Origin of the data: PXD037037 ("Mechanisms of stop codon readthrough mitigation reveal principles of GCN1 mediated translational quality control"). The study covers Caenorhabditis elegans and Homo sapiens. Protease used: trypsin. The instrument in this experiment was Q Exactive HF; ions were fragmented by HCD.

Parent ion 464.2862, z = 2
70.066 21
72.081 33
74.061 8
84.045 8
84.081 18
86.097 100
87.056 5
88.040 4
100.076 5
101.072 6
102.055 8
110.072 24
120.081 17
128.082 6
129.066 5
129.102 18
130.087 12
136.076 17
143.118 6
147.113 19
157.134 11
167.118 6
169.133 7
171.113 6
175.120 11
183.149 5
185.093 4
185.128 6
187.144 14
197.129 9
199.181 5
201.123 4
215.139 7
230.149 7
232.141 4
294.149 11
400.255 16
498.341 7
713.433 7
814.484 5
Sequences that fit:
1) ITTNPLIR: 95%
Modifications: none; Molecular formula: C41H74N12O12; Calculated monoisotopic mass: 926.5549 Da; Precursor error: +3.2 ppm; Matched intensity: 39%; Backbone bonds with an ion: 4 of 7; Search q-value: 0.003; From protein: Integrator complex subunit 1 RPB2-binding domain-containing protein (ints-1, O01483); Protein positions: 663-670; Order not shown by the fragments: T3-N4, P5-I7
Explained peaks:
70.066 21 P immonium
72.081 33 ?
74.061 8 T immonium
84.045 8 ?
84.081 18 ?
86.097 100 L/I immonium
87.056 5 N immonium
88.040 4 ?
100.076 5 ?
101.072 6 ?
102.055 8 ?
110.072 24 ?
120.081 17 ?
128.082 6 ?
129.066 5 ?
129.102 18 ?
130.087 12 ?
136.076 17 ?
143.118 6 ?
147.113 19 ?
157.134 11 ?
167.118 6 ?
169.133 7 ?
171.113 6 ?
175.120 11 y1
183.149 5 ?
185.093 4 ?
185.128 6 ?
187.144 14 a2
197.129 9 b2-18
199.181 5 ?
201.123 4 ?
215.139 7 b2
230.149 7 ?
232.141 4 ?
294.149 11 ?
400.255 16 ?
498.341 7 y4
713.433 7 y6
814.484 5 y7